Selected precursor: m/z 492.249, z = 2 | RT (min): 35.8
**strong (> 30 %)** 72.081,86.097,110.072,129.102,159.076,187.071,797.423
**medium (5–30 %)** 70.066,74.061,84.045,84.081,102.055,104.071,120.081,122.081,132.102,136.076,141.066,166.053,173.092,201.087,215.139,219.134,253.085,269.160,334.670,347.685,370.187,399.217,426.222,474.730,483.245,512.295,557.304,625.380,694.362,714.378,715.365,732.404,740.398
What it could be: {"GEGDLSRHL": "99%"}
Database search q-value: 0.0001
Protein's organism: Homo sapiens
Residues whose order the peaks leave open: G1-E2, S6-R7
Peak labels: 84.045 is imm E-18, 86.097 is imm L/I, 102.055 is imm E, 110.072 is imm H, 132.102 is y(1), 159.076 is a(2), 187.071 is b(2), 269.160 is y(2), 399.217 is y(7)^2+, 483.245 is precursor-18^2+, 512.295 is y(4), 625.380 is y(5), 740.398 is y(6), 797.423 is y(7)

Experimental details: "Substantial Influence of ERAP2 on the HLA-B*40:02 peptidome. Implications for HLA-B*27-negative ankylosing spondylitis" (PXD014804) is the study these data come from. organism=Homo sapiens. No digest: the peptides were measured without adding a protease. Fragmentation was carried out by HCD, with Q Exactive as the instrument.